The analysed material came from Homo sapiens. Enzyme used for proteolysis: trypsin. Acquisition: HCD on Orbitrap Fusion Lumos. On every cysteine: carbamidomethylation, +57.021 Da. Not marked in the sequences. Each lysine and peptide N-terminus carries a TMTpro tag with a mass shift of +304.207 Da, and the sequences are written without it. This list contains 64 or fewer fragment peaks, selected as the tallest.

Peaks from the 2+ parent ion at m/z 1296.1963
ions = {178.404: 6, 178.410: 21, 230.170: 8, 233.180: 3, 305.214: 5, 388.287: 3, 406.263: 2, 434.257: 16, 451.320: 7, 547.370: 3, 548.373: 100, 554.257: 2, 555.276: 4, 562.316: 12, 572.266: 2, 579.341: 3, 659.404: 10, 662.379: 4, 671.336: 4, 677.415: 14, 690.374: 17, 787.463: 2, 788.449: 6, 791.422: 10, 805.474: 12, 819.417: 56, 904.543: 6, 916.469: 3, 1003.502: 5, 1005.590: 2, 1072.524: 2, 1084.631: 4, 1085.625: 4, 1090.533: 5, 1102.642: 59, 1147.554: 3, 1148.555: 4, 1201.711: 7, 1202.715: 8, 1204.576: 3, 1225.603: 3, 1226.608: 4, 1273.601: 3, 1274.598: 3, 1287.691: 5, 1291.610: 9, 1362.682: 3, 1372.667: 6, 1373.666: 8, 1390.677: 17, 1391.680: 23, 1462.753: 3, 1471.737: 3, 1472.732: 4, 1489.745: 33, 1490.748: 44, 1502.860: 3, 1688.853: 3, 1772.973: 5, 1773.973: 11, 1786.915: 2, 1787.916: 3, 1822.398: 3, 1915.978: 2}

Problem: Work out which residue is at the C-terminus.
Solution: Lysine [K].

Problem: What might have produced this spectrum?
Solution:
#1 EQQEPSSGGSVVPTVQEPK	firm, 99%

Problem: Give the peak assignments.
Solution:
305.214	cleaved tag
406.263	a1
434.257	b1
451.320	y1
548.373	y2
555.276	internal PTVQE
562.316	b2
659.404	y3-H2O
662.379	a3
677.415	y3
690.374	b3
787.463	y4-H2O
788.449	y4-NH3
791.422	a4
805.474	y4
819.417	b4
904.543	y5
916.469	b5
1003.502	b6
1005.590	y6
1072.524	b7-H2O
1084.631	y7-H2O
1085.625	y7-NH3
1090.533	b7
1102.642	y7
1147.554	b8
1148.555	b8 isotope
1201.711	y8
1202.715	y8 isotope
1204.576	b9
1273.601	b10-H2O
1274.598	b10-H2O isotope
1287.691	p-NH3²⁺
1291.610	b10
1362.682	a11
1372.667	b11-H2O
1373.666	b11-H2O isotope
1390.677	b11
1391.680	b11 isotope
1471.737	b12-H2O
1472.732	b12-H2O isotope
1489.745	b12
1490.748	b12 isotope
1772.973	y15
1773.973	y15 isotope
1786.915	b15
1787.916	b15 isotope

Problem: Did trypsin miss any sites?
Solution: None present.

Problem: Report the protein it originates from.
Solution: Protein disulfide-isomerase TMX3 (TMX3, Q96JJ7), residues 428 to 446.

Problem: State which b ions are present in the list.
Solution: b1, b2, b3, b4, b5, b6, b7, b8, b9, b10, b11, b12 and b15.